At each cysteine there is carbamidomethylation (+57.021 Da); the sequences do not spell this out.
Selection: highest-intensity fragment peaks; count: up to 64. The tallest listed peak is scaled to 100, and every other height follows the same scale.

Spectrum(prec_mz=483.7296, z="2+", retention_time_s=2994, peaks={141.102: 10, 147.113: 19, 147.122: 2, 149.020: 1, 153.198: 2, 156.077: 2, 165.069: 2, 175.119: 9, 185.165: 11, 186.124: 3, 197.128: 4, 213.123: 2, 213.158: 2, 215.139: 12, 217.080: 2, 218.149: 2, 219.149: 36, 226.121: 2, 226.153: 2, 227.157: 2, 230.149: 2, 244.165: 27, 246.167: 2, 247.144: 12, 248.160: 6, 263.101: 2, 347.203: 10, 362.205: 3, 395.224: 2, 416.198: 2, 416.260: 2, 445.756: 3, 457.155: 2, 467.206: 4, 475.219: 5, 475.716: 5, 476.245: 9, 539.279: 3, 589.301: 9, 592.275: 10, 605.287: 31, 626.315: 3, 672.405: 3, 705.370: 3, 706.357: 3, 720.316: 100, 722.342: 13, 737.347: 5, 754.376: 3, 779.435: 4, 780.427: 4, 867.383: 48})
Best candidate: VFDEETAR (99%)
Modified residues: none
Chemical formula: C41H63N11O16
Mass error: -0.8 ppm
Matched intensity: 56%
Bond coverage: 6 of 7
Protein's organism: Bdellovibrio bacteriovorus
Residues the ladder does not order: T6-A7
Identified fragments: 175.119 [y1]; 347.203 [y3]; 476.245 [y4]; 605.287 [y5]; 720.316 [y6]; 867.383 [y7]; 247.144 [b2]; 219.149 [a2]; 475.219 [parent-NH3++]; 263.101 [internal FD]

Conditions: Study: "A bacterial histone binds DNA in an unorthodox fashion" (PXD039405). Recorded for this sample: organism: Bdellovibrio bacteriovorus; material: cells; extract: whole cell extract; method: Q Exactive, HCD, 120 min gradient. Proteins were proteolysed with trypsin. The fragments were produced by HCD.